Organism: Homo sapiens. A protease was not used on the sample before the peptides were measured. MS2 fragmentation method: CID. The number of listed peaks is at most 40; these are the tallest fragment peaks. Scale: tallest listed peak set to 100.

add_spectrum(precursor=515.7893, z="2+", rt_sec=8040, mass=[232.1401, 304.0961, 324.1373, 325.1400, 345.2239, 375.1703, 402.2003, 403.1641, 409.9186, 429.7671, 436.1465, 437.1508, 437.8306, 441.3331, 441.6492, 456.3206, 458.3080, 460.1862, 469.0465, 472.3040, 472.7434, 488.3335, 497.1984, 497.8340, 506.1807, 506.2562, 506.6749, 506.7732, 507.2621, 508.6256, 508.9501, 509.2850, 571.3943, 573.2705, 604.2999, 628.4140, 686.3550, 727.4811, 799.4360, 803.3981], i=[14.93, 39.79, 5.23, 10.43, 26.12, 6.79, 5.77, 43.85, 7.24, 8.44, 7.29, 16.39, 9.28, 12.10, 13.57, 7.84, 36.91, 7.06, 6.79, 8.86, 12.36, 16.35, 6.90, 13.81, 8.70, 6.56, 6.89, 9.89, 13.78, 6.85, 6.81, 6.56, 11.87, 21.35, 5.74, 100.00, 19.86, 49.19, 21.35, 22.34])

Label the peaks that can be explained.
628.4140 y(6), 727.4811 y(7), 403.1641 b(4), 304.0961 b(3), 458.3080 y(4), 345.2239 y(3), 573.2705 b(6), 799.4360 b(8), 686.3550 b(7), 232.1401 y(2), 571.3943 y(5), 429.7671 y(8)(2+), 460.1862 b(5), 375.1703 a(4)

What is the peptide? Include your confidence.
DGMVGLIIGR
Chance of being right: 99%

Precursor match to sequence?
By calculation the m/z is 515.7893, which means an error of -0.1 ppm.

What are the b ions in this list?
b3, b4, b5, b6, b7 and b8.